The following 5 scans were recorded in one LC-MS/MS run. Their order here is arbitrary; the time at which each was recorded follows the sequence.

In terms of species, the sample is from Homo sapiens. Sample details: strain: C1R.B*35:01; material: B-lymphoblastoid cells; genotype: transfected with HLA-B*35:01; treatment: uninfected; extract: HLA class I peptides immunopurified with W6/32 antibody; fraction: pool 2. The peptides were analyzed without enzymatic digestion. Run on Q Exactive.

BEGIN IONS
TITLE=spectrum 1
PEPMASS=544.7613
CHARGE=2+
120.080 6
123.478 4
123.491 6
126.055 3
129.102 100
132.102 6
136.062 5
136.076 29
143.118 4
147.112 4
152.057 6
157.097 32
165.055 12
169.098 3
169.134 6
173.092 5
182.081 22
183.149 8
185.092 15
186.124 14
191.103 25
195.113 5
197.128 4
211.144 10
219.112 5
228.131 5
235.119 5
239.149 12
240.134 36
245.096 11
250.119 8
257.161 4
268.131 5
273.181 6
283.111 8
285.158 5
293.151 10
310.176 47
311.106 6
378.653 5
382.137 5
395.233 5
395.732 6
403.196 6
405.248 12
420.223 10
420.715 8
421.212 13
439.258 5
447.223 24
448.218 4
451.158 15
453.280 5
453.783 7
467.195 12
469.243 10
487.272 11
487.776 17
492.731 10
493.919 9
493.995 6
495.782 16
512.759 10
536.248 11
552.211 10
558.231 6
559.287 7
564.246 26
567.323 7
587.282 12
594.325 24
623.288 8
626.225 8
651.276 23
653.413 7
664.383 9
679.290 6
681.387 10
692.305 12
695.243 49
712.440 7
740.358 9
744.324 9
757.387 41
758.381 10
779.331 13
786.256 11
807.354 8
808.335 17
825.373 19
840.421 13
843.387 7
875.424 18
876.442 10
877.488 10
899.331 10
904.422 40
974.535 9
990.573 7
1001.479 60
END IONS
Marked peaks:
182.081 → y1 +Y
310.176 → y2 +K
594.325 → y5 +GVQ
757.387 → y6 +Y
904.422 → y7 +M[Oxidation]
1001.479 → y8 +P
185.092 → b2 +SP
552.211 → b5 +M[Oxidation]YG
651.276 → b6 +V
779.331 → b7 +Q
293.151 → y2-NH3
420.223 → y3-H2O
421.212 → y3-NH3
740.358 → y6-NH3
840.421 → y7-CH4SO
492.731 → y8-NH3++
268.131 → b3-CH4SO
587.282 → b6-CH4SO
157.097 → a2
623.288 → a6
512.759 → p-CH4SO++
536.248 → p-NH3++
285.158 → int. GVQ
448.218 → int. YGVQ
467.195 → int. M[Oxidation]YGV
564.246 → int. PM[Oxidation]YGV
692.305 → int. PM[Oxidation]YGVQ
136.076 → immonium Y
Top candidate: SPM[Oxidation]YGVQKY
Confidence: almost certain, 99%
Elution time: 28.9 minutes

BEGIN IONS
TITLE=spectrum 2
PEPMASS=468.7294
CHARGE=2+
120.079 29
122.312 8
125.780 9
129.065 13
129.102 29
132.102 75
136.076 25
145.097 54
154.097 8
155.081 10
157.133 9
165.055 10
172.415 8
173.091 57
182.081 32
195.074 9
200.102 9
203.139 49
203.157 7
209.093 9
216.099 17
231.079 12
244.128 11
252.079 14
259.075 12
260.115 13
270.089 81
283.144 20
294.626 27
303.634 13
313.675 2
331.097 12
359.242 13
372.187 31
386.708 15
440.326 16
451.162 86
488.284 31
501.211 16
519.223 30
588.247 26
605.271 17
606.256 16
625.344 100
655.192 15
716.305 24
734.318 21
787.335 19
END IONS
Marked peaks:
132.102 → y1 +L
203.139 → y2 +A
173.091 → b2 +TA
244.128 → b3 +A
372.187 → b4 +Q
519.223 → b5 +M[Oxidation]
606.256 → b6 +S
734.318 → b7 +Q
155.081 → b2-H2O
501.211 → b5-H2O
588.247 → b6-H2O
716.305 → b7-H2O
787.335 → b8-H2O
145.097 → a2
Top candidate: TAAQM[Oxidation]SQAL
Confidence: almost certain, 99%
Elution time: 27.4 minutes

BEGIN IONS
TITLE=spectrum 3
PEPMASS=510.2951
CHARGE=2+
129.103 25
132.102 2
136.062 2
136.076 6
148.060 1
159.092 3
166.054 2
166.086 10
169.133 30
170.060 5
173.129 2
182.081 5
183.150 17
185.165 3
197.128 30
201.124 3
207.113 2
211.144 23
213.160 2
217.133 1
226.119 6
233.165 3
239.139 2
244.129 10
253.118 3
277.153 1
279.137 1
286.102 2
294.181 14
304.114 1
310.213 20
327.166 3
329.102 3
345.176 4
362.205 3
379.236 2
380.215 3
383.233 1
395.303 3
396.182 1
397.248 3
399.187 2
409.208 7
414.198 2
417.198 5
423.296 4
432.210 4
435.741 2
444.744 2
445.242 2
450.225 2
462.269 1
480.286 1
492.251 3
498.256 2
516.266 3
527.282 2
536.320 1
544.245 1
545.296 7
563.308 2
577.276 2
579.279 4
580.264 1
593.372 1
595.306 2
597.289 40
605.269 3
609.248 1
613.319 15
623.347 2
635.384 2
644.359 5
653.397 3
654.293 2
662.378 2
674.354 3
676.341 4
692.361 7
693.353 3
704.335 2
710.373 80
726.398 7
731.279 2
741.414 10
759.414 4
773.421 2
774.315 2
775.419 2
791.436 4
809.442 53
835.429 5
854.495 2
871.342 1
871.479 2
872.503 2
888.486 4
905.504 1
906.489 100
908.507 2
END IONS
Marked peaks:
166.086 → y1 +F
294.181 → y2 +K
409.208 → y3 +D
597.289 → y5 +ST
710.373 → y6 +L
809.442 → y7 +V
906.489 → y8 +P
211.144 → b2 +LP
310.213 → b3 +V
423.296 → b4 +L
726.398 → b7 +STD
854.495 → b8 +K
277.153 → y2-NH3
492.251 → y4-H2O
579.279 → y5-H2O
580.264 → y5-NH3
692.361 → y6-H2O
693.353 → y6-NH3
791.436 → y7-H2O
888.486 → y8-H2O
444.744 → y8-H2O++
445.242 → y8-NH3++
593.372 → b6-H2O
183.150 → a2
395.303 → a4
169.133 → int. PV-CO
173.129 → int. LS-CO
185.165 → int. VL-CO
197.128 → int. PV
201.124 → int. LS
213.160 → int. VL
244.129 → int. DK
286.102 → int. STD-H2O
304.114 → int. STD
327.166 → int. TDK-H2O
345.176 → int. TDK
397.248 → int. PVLS
417.198 → int. LSTD
432.210 → int. STDK
613.319 → int. PVLSTD
Top candidate: LPVLSTDKF
Confidence: almost certain, 99%
Elution time: 51.4 minutes

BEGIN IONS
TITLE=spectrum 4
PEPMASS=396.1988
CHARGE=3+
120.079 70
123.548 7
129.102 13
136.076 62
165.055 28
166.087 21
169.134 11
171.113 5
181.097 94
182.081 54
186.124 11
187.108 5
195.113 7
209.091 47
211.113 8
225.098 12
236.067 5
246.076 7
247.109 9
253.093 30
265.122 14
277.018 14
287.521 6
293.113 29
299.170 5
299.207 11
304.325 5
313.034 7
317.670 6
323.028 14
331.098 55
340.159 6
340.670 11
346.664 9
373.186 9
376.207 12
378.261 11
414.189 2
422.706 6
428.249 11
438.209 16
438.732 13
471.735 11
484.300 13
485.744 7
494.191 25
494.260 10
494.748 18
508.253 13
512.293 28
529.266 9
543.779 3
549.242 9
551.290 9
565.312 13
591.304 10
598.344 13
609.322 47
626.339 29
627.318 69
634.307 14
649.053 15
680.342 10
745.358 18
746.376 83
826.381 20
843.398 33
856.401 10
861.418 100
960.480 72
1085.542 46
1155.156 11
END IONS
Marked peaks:
182.081 → y1 +Y
609.322 → y5
746.376 → y6 +H
861.418 → y7 +D
960.480 → y8 +V
529.266 → y9++ +P
438.732 → b8++
293.113 → y2-H2O
591.304 → y5-H2O
843.398 → y7-H2O
471.735 → y8-H2O++
209.091 → b2-H2O
745.358 → b7-H2O
373.186 → b7-H2O++
494.748 → b9-NH3++
299.207 → int. GKI
428.249 → int. GKIE
438.209 → int. DHGK
136.076 → immonium Y
Top candidate: EPVDHGKIEY
Confidence: almost certain, 99%
Elution time: 27.9 minutes

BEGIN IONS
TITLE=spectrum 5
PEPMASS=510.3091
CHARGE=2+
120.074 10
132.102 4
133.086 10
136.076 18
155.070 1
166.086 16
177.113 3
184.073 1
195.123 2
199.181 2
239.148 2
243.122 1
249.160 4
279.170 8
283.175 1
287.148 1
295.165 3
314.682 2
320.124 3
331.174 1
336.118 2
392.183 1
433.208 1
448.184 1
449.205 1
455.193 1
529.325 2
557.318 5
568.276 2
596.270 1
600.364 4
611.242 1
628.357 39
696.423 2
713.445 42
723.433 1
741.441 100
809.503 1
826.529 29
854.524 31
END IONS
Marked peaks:
166.086 → y1 +F
279.170 → y2 +L
557.318 → b5
628.357 → b6 +A
314.682 → b6++
741.441 → b7 +L
854.524 → b8 +L
723.433 → b7-H2O
529.325 → a5
600.364 → a6
713.445 → a7
826.529 → a8
Top candidate: RPFGVALLF
Confidence: almost certain, 99%
Elution time: 73.1 minutes